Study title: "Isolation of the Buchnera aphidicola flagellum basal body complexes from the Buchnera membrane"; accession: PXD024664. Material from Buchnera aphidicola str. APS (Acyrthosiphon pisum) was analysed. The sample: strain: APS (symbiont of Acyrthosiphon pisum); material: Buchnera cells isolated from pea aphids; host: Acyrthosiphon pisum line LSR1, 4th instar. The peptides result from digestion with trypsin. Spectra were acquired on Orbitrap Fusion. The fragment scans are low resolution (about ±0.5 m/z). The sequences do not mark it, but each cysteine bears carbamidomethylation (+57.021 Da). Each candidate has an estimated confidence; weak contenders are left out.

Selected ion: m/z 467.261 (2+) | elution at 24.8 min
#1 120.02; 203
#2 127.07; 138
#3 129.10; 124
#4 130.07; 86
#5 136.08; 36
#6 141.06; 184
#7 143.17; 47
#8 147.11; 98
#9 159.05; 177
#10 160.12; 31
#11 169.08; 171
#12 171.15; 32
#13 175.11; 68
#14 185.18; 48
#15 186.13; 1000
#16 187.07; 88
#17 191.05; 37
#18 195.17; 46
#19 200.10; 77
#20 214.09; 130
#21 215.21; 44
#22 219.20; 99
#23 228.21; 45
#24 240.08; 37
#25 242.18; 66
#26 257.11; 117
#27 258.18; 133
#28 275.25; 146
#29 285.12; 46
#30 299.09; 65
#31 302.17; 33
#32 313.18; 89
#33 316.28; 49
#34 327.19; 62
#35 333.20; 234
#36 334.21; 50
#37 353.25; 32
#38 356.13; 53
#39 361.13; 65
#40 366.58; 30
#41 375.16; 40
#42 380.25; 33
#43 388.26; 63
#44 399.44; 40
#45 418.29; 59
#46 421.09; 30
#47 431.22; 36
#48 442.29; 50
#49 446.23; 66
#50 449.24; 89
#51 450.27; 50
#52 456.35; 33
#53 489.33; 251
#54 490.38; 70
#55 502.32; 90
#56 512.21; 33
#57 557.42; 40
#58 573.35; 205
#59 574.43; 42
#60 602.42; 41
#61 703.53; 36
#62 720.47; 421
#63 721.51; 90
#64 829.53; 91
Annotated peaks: y1 at 147.11, y2 at 275.25, y3 at 388.26, y4 at 502.32, y5 at 573.35, y6 at 720.47, b2 at 214.09, b3 at 361.13, y1-H2O at 129.10, y2-H2O at 257.11, y2-NH3 at 258.18, a2 at 186.13, a3 at 333.20, imm F at 120.02, y5 iso1 at 574.43, y6 iso1 at 721.51
Top hit: NVFANLQK
Confidence in the match: very strong
Formula: C42H68N12O12 | Bonds covered: 6 of 7 | From protein: PTS system glucose-specific EIICB component (ptsG, P57437) | Stretches of unproven order: N1-V2